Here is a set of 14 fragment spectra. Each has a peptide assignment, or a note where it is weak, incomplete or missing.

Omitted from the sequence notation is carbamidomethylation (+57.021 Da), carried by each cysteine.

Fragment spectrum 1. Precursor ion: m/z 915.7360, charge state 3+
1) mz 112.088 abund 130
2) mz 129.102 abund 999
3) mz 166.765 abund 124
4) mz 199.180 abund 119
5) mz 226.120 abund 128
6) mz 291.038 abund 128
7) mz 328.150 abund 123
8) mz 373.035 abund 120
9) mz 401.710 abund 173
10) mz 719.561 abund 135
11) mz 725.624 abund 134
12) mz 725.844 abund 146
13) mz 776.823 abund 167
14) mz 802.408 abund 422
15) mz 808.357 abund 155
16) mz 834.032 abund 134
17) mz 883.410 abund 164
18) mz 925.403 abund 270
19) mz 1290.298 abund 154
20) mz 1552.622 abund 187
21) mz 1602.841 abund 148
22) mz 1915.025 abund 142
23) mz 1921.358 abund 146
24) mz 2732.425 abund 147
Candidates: none found

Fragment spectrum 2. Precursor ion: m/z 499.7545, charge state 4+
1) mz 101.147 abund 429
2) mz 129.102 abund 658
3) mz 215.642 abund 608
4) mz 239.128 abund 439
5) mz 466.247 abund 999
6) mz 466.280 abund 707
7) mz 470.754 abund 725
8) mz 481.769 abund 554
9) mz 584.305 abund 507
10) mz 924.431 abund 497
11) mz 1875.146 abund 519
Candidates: unidentified

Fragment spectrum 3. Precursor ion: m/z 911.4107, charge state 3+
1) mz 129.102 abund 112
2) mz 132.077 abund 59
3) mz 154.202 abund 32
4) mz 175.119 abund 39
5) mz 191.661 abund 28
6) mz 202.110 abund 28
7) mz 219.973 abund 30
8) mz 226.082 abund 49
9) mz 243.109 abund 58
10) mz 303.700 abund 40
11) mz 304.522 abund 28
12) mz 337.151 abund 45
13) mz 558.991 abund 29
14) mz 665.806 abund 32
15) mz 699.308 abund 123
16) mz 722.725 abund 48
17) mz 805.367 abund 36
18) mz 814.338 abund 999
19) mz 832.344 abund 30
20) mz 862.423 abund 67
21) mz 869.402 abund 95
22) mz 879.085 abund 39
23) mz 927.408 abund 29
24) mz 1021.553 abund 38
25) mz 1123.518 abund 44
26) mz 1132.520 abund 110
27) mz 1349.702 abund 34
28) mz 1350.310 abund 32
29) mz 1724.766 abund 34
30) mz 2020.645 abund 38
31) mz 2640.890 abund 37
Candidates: unassigned

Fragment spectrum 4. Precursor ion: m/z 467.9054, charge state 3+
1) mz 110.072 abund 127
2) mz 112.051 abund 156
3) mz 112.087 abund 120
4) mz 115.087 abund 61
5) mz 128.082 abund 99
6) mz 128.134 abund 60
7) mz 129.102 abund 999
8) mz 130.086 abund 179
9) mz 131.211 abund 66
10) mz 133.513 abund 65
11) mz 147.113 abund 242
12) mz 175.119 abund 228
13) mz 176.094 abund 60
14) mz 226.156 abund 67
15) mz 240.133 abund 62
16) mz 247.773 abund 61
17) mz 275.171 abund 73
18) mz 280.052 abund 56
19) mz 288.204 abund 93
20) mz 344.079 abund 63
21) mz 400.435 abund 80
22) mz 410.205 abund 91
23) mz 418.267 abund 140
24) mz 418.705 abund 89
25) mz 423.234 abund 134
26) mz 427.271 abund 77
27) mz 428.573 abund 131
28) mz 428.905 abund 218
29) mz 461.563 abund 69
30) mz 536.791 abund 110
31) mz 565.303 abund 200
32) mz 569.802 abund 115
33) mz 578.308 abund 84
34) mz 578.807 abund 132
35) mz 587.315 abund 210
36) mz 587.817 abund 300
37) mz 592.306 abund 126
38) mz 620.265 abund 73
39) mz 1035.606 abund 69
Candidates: no reliable match

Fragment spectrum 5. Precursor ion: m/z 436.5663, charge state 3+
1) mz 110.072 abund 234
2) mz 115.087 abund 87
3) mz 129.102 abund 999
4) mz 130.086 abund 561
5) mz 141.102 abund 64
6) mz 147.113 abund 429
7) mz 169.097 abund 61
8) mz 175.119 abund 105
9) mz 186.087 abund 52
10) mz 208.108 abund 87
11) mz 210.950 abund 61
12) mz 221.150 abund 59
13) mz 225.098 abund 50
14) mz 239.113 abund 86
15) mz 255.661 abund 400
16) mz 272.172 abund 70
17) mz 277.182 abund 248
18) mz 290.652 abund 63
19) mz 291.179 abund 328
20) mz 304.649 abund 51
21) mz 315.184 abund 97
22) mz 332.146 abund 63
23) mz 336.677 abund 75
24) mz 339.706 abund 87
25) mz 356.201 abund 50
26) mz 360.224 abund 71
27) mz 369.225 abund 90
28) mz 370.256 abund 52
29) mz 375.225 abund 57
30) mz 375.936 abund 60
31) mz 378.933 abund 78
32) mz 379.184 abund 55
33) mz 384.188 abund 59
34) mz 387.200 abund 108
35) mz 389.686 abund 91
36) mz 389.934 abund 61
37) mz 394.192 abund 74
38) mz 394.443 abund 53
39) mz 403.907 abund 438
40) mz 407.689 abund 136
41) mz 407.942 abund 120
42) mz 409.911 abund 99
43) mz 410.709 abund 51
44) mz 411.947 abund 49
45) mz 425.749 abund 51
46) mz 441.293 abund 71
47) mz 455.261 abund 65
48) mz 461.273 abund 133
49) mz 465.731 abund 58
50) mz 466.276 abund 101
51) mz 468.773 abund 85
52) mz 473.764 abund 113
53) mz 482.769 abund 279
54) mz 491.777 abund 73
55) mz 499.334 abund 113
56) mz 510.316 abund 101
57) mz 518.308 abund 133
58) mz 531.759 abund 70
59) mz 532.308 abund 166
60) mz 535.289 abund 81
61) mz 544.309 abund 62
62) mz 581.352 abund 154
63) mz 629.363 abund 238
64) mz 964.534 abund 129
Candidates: no confident match

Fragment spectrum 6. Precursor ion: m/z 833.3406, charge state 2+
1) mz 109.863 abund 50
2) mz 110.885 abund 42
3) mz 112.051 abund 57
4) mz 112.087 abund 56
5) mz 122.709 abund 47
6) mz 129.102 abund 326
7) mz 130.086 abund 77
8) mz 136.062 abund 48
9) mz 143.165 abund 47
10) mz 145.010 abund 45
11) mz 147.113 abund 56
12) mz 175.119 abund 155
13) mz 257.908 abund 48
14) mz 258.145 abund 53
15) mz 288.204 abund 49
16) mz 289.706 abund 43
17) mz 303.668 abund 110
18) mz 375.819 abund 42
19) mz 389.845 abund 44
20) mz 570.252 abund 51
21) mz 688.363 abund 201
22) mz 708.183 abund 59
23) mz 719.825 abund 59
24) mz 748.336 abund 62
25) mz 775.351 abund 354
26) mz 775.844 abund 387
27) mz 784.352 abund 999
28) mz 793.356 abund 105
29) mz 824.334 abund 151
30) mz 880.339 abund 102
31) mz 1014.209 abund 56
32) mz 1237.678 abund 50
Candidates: no confident match

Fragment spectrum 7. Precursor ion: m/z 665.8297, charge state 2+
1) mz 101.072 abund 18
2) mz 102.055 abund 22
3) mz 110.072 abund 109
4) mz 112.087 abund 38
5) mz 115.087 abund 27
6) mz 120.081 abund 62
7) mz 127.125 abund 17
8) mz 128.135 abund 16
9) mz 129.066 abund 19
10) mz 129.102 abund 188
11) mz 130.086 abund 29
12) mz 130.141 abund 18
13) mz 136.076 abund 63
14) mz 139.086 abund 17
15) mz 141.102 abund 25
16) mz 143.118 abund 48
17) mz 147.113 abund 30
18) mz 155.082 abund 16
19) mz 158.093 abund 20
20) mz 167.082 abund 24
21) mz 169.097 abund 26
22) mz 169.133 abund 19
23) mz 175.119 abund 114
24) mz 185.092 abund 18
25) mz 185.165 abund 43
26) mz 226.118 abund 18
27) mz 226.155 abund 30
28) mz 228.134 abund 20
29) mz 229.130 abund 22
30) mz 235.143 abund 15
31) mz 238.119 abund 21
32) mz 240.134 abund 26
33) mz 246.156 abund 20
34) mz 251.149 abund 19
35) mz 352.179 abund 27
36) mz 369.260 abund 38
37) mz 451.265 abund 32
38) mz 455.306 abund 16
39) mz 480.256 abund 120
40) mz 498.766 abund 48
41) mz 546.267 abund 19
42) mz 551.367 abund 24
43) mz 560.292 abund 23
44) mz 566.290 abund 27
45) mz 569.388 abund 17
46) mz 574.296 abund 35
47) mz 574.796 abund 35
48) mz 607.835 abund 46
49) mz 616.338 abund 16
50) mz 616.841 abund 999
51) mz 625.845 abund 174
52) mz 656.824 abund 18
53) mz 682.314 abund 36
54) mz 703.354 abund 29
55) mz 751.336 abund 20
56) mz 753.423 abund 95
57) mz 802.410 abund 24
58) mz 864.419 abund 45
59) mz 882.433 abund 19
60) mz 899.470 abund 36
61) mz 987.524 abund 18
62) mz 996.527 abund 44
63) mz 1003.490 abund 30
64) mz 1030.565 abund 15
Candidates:
  LVRLS[+79.9663]SDSFAR: probable, 85%
  LVRLSS[+79.9663]DSFAR: outside chance, 15%
The peaks do not settle the modification site.
Error: +0.5 ppm; Explained intensity: 52%; Bond coverage: 5 of 10; Species: Homo sapiens
Ion assignments for the first candidate: y1 +R at 175.119; y2 +A at 246.156; y4 +SF at 480.256; y6 +SD at 682.314; b3 +LVR at 369.260; y1-NH3 at 158.093; y2-NH3 at 229.130; y7-H3PO4 at 751.336; y8-H3PO4 at 864.419; b5-H3PO4 at 551.367; b7-H3PO4 at 753.423; b9-H3PO4 at 987.524; a2 at 185.165; precursor-H3PO4(2+) at 616.841; precursor-H2O(2+) at 656.824; immonium R-NH3 at 112.087; immonium F at 120.081

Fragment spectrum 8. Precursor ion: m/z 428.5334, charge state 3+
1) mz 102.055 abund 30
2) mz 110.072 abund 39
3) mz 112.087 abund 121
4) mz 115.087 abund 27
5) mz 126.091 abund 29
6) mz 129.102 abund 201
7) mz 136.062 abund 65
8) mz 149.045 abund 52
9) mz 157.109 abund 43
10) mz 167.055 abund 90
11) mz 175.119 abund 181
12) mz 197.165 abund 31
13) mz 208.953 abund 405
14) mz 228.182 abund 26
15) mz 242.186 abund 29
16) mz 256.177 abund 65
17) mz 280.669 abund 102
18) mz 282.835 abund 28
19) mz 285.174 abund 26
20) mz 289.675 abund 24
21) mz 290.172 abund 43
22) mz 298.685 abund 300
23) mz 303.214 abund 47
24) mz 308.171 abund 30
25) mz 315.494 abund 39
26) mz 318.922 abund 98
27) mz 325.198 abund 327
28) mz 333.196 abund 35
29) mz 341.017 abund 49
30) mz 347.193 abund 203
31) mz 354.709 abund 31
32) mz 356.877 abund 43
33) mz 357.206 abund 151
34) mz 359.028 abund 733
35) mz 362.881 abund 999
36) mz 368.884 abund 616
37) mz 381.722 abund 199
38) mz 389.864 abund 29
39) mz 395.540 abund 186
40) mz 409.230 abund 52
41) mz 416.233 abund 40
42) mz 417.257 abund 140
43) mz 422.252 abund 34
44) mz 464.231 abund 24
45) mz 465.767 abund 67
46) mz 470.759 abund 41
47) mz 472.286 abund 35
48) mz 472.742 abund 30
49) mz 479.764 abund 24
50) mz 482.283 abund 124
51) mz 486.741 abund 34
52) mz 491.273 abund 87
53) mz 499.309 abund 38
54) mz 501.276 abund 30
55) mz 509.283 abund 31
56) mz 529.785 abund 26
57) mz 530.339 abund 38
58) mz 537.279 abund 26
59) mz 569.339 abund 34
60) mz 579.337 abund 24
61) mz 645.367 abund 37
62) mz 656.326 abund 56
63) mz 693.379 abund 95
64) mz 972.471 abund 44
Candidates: no confident match

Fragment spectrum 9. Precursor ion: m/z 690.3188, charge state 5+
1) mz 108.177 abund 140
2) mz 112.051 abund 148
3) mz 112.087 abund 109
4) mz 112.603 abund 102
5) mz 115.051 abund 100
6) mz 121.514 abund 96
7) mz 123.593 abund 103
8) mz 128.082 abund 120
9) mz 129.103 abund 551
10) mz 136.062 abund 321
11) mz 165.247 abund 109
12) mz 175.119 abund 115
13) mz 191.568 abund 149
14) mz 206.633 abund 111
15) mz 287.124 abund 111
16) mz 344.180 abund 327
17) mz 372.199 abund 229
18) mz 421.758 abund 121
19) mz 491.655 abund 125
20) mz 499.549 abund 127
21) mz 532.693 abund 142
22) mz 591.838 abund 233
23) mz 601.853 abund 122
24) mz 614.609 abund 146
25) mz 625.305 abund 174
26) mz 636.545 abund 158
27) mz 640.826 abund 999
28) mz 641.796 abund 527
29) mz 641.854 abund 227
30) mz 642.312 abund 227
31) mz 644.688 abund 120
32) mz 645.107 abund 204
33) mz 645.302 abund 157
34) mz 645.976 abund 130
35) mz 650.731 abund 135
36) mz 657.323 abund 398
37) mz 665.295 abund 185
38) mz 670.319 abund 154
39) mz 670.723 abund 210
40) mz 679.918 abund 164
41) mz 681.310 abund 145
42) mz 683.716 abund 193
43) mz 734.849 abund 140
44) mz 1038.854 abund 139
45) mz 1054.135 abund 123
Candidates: unknown

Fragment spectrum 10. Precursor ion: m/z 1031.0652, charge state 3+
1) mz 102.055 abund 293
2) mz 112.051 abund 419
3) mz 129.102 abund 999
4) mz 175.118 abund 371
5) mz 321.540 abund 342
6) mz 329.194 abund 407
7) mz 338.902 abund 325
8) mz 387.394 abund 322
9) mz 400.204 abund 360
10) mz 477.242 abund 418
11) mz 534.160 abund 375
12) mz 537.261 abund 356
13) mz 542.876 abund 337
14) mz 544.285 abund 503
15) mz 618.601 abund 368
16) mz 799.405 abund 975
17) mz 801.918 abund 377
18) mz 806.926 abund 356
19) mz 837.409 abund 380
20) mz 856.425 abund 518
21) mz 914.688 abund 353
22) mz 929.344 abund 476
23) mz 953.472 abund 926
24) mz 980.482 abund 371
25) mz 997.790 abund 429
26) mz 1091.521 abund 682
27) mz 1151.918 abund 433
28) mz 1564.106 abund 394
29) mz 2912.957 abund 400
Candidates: not identified

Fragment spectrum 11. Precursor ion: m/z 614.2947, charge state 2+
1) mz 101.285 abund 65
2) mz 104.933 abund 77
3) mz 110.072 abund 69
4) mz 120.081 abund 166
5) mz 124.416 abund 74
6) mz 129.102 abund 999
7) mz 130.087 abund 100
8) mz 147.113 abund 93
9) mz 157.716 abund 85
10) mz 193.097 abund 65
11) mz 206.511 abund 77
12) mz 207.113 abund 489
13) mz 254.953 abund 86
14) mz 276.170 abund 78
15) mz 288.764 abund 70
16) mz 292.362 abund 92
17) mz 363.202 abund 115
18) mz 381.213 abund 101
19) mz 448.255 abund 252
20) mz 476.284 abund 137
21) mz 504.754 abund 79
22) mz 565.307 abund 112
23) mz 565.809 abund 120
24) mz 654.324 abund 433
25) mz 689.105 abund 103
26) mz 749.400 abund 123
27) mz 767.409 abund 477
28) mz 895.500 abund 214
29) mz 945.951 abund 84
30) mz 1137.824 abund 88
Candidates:
  SFKLS[+79.9663]GFSFK: secure, 99%
Error: +1.0 ppm; Explained intensity: 78%; Bond coverage: 4 of 9; Species: Homo sapiens
Ion assignments: y1 +K at 147.113; y3 +SF at 381.213; b3 +SFK at 363.202; b4 +L at 476.284; y1-H2O at 129.102; y1-NH3 at 130.087; y2-H2O at 276.170; y6-H3PO4 at 654.324; y7-H3PO4 at 767.409; y8-H3PO4 at 895.500; y8-H3PO4(2+) at 448.255; b7-H3PO4 at 749.400; a2 at 207.113; precursor-H3PO4(2+) at 565.307; immonium F at 120.081; precursor-H3PO4(2+)+i at 565.809

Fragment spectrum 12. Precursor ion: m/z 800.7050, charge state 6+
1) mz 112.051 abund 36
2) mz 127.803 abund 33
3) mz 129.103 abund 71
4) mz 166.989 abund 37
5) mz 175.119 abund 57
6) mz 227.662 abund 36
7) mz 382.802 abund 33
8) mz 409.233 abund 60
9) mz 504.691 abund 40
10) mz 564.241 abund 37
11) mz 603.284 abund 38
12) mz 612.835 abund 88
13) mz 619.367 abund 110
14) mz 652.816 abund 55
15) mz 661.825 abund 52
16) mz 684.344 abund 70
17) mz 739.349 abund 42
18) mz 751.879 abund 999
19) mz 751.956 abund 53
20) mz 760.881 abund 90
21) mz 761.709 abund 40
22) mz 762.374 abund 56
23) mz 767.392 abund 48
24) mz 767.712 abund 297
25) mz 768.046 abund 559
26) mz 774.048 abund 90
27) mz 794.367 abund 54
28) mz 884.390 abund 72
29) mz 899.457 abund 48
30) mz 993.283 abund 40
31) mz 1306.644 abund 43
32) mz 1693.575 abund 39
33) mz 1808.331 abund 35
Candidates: no peptide assigned

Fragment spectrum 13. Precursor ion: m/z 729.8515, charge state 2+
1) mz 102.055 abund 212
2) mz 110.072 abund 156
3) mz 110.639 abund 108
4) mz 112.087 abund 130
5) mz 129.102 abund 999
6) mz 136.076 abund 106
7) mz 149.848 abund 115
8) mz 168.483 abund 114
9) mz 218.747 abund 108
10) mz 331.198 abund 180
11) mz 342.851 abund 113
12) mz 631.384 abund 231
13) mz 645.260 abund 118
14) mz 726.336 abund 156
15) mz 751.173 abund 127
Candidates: unassigned

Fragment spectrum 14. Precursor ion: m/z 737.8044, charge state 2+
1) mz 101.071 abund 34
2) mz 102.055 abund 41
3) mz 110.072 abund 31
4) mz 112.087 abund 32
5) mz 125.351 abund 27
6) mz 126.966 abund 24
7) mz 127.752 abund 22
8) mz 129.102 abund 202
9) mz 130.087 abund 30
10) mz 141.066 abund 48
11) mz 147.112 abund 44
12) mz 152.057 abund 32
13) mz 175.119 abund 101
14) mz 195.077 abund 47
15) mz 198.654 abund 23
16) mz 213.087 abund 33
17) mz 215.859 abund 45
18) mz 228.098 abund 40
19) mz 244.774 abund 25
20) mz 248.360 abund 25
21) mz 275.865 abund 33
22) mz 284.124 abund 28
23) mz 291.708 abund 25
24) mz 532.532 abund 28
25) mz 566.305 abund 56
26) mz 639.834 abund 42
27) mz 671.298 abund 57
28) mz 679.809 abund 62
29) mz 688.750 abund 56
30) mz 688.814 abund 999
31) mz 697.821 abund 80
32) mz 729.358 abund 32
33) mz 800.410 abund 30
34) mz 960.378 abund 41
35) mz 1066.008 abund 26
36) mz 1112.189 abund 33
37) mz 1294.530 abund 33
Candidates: unidentified

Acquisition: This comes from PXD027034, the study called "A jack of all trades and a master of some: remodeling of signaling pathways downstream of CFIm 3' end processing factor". Organism of origin: Homo sapiens. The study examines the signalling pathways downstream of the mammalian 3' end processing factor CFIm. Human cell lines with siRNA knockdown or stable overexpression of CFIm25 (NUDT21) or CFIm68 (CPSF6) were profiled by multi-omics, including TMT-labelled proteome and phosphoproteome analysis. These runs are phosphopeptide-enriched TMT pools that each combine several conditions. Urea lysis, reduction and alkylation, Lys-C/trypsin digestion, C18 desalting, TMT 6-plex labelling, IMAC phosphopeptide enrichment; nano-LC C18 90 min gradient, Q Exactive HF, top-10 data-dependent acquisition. Acquired on Q Exactive HF.